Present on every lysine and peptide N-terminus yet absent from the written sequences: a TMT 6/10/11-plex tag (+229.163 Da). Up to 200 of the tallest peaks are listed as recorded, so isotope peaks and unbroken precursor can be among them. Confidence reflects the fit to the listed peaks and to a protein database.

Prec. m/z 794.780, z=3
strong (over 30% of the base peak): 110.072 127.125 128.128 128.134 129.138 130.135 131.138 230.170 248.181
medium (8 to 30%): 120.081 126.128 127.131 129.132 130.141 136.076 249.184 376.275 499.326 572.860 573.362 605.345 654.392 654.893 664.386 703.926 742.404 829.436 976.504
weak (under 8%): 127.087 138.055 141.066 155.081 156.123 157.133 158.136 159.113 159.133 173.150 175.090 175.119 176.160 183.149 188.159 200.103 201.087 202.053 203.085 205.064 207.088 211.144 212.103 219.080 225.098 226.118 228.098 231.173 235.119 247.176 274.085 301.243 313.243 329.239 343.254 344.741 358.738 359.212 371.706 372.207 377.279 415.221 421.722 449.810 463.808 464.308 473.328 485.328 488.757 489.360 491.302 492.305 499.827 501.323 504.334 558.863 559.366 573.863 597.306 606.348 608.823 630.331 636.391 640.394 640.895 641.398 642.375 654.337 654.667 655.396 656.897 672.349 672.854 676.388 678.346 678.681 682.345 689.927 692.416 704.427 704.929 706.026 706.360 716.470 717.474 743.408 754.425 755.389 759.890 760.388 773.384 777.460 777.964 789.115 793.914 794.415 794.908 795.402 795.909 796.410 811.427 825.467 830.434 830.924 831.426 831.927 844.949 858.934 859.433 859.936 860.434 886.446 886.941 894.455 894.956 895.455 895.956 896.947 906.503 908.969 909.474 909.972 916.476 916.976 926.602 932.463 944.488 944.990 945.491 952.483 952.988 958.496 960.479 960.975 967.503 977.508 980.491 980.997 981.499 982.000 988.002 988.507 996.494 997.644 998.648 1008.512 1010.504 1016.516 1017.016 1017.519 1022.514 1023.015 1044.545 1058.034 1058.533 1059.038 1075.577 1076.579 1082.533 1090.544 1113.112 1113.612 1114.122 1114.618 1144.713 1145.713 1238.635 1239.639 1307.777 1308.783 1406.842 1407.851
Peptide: EKPLAFYVFSHNDK
Probability: 99%
Other candidates: none close
Modifications: only the fixed ones
Molecular formula: C104[13C]12H175N22[15N]3O28
Matched intensity: 61%
Protein: Aldehyde dehydrogenase (ALDH3A2, A0A3Q2HBG5)
Protein positions: 356-369
Species: Equus caballus
Observed mass: 2381.318 Da
Order not shown by the fragments: P3-L4
What each peak is: 110.07 (Imm-H) | 120.08 (Imm-F) | 126.13 (reporter ion) | 127.13 (reporter ion) | 127.13 (reporter ion) | 128.13 (reporter ion) | 128.13 (reporter ion) | 129.13 (reporter ion) | 129.14 (reporter ion) | 130.14 (reporter ion) | 130.14 (reporter ion) | 131.14 (reporter ion) | 136.08 (Imm-Y) | 183.15 (int(PL-CO)) | 207.09 (int(SH-H2O)) | 211.14 (int(PL)) | 225.10 (int(SH)) | 230.17 (tag ion) | 231.17 (tag ion M+1) | 358.74 (b2++) | 359.21 (b1) | 371.71 (y4++) | 372.21 (y4++ M+1) | 376.28 (y1) | 377.28 (y1 M+1) | 415.22 (y5++) | 463.81 (b4++) | 464.31 (b4++ M+1) | 488.76 (y6++) | 491.30 (y2) | 492.31 (y2 M+1) | 499.33 (b5++) | 499.83 (b5++ M+1) | 572.86 (b6++) | 573.36 (b6++ M+1) | 573.86 (b6++ M+2) | 605.35 (y3) | 606.35 (y3 M+1) | 654.39 (b7++) | 654.89 (b7++ M+1) | 655.40 (b7++ M+2) | 703.93 (b8++) | 704.43 (b8++ M+1) | 704.93 (b8++ M+2) | 716.47 (b2) | 717.47 (b2 M+1) | 742.40 (y4) | 743.41 (y4 M+1) | 777.46 (b9++) | 777.96 (b9++ M+1) | 789.12 (precursor-NH3+++) | 811.43 (y5-H2O) | 829.44 (y5) | 830.43 (y5 M+1) | 831.43 (y5 M+2) | 926.60 (b4) | 958.50 (y6-H2O) | 976.50 (y6) | 977.51 (y6 M+1) | 997.64 (b5) | 998.65 (b5 M+1) | 1075.58 (y7) | 1076.58 (y7 M+1) | 1144.71 (b6) | 1145.71 (b6 M+1) | 1238.64 (y8) | 1239.64 (y8 M+1) | 1307.78 (b7) | 1308.78 (b7 M+1) | 1406.84 (b8) | 1407.85 (b8 M+1)

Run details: The sample derives from Equus caballus. Conditions of this sample: strain: Warmblood; material: gluteus medius muscle; mixed groups: myofibrillar myopathy and control horses in one TMT10 set; extract: RIPA buffer protein extract, tryptic peptides. The protein sample was treated with trypsin for digestion. Analysis was carried out on Q Exactive HF.